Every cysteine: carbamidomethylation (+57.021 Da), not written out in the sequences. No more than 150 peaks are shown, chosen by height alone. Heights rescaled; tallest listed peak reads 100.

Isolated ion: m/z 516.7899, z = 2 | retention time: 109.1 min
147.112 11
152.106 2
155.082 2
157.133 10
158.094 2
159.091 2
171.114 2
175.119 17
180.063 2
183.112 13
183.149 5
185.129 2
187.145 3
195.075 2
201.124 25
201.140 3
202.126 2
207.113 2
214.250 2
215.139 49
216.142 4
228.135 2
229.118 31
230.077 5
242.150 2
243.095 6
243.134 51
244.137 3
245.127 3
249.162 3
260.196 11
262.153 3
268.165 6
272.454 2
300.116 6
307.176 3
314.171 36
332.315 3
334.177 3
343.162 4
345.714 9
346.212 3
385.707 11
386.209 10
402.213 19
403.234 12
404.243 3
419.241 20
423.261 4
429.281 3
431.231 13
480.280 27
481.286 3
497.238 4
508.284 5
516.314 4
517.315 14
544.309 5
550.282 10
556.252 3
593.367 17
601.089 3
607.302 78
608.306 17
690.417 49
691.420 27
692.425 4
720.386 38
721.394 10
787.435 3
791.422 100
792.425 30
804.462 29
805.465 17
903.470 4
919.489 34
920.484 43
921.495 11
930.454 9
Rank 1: IDNPLGYLK, 0.99
Molecular formula: C48H77N11O14; Monoisotopic mass: 1031.5651 Da; Error: +0.1 ppm; Backbone bonds with an ion: 8 of 8; Protein: DNA-binding transcriptional regulator OxyR (B9G79_06215, A0A1Z3N6W4); Residues: 310-318; Taxon: Bdellovibrio bacteriovorus; Observed mass: 1031.565 Da; Order not fixed by the main ion series: none
Ion assignments: 690.417 y6, 919.489 y8, 229.118 b2, 804.462 y7, 480.280 y4, 691.420 y6 isotope, 201.124 a2, 593.367 y5, 805.465 y7 isotope, 431.231 internal PLGY, 147.112 y1, 260.196 y2, 345.714 y6^2, 268.165 internal PLG, 692.425 y6 2nd isotope, 343.162 b3, 423.261 y3, 334.177 internal LGY, 787.435 y7-17, 481.286 y4 isotope, 346.212 y6^2 isotope, 202.126 a2 isotope

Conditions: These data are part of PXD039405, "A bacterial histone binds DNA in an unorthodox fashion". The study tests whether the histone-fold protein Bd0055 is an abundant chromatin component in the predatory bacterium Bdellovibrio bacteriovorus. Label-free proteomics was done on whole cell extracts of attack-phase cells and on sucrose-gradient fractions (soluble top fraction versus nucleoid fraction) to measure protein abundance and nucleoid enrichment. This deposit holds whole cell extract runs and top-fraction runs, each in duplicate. Recorded for this sample: organism: Bdellovibrio bacteriovorus; material: cells; extract: whole cell extract; method: Q Exactive, HCD, 120 min gradient. Enzyme: trypsin. Which fragmentation method? HCD.